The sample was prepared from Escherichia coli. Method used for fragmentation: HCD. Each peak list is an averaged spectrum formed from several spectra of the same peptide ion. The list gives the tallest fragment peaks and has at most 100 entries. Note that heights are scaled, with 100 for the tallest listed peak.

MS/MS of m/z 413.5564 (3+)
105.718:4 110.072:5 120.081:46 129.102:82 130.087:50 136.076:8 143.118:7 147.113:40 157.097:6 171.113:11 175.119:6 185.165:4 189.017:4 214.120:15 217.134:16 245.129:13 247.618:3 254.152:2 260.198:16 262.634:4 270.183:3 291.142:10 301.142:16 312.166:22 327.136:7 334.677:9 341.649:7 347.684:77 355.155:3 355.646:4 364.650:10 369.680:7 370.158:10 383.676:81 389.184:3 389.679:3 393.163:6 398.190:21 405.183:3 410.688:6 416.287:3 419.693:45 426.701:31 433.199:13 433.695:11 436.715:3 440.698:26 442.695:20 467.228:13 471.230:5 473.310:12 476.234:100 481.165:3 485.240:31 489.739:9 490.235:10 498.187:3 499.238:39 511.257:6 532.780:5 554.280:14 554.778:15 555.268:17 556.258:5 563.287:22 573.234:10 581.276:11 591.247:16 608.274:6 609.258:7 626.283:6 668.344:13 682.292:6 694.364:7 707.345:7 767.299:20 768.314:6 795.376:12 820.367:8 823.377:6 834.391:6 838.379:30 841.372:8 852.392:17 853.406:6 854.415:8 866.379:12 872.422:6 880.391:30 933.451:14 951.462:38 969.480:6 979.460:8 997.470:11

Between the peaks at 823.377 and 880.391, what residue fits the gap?
With a residue mass of 57.021, glycine (G) matches the gap of 57.014.

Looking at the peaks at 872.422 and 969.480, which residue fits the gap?
The difference is 97.058, which corresponds to proline (P), residue mass 97.053.

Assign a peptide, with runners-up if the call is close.
1. IGVPFVDGGVIK + a potassium ion in place of a proton (+37.956 Da) (site open) 0.99

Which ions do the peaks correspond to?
{"imm(F)": 120.081, "y1-H2O": 129.102, "y1-NH3": 130.087, "a2": 143.118, "y1": 147.113, "b2": 171.113, "int. GGV": 214.120, "int. GVP": 254.152, "y2": 260.198, "b3": 270.183, "y4": 416.287, "y8++": 436.715, "y5": 473.310, "y9-H2O++": 476.234, "y9++": 485.240, "y11-H2O++": 554.280, "y11-NH3++": 554.778, "y11++": 563.287, "y6-H2O": 608.274, "y6-NH3": 609.258, "y6": 626.283, "y7-H2O": 707.345, "a8": 795.376, "b8": 823.377, "a9": 852.392, "a9 13C": 853.406, "y8-H2O": 854.415, "y8": 872.422, "b9": 880.391, "y9-H2O": 951.462, "y9": 969.480, "b10": 979.460}

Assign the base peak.
The peak at m/z 476.234 is the ion y9-H2O++, which here means the last 9 residues (PFVDGGVIK), charge 2+ after loss of water.

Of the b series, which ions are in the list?
b2, b3, b8, b9 and b10.